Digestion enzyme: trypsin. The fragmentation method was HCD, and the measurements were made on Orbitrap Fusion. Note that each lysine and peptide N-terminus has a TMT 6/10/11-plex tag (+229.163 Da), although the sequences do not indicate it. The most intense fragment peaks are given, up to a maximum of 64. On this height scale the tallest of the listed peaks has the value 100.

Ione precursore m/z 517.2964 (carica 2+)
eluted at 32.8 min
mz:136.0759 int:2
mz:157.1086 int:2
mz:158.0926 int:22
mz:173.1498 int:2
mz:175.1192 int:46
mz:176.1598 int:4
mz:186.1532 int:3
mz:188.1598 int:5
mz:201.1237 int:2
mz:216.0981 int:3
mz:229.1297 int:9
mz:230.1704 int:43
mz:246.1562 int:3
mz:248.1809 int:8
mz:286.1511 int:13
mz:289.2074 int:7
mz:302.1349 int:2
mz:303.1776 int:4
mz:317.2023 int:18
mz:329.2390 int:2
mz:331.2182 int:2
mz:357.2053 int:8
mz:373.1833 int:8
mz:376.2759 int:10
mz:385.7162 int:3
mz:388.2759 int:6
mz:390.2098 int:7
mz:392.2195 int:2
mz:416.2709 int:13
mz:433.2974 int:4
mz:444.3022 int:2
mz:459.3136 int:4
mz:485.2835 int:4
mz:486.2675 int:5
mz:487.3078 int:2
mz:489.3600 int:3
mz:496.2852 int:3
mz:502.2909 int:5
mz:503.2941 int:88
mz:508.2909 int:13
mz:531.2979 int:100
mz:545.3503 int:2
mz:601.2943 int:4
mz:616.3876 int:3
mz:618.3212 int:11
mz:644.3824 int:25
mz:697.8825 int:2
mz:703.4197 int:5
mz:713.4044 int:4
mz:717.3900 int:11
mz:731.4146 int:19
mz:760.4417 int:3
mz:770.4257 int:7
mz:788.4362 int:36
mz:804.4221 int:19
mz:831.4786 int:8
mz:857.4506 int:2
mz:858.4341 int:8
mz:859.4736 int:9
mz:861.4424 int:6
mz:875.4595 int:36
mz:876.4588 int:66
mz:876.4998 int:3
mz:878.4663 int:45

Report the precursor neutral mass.
Applying (m/z − 1.00728) × 2 yields 1032.578 Da.

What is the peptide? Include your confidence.
SVDLSGAR [secure, 99%]

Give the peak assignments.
{"157.11": "y1-18", "158.09": "y1-17", "175.12": "y1", "201.12": "int(LS)", "216.10": "int(SGA)", "229.13": "y2-17", "230.17": "tag ion", "246.16": "y2", "286.15": "y3-17", "289.21": "a1", "303.18": "y3", "317.20": "b1", "373.18": "y4-17", "388.28": "a2", "390.21": "y4", "416.27": "b2", "485.28": "y5-18", "486.27": "y5-17", "503.29": "y5", "508.29": "p-18^2", "531.30": "b3", "601.29": "y6-17", "616.39": "a4", "618.32": "y6", "644.38": "b4", "703.42": "a5", "713.40": "b5-18", "717.39": "y7", "731.41": "b5", "760.44": "a6", "770.43": "b6-18", "788.44": "b6", "831.48": "a7", "859.47": "b7"}

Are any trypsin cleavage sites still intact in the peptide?
None.

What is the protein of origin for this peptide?
Pyridine nucleotide-disulfide oxidoreductase domain-containing protein 1 (Pyroxd1, Q9VIP2), residues 232 to 239.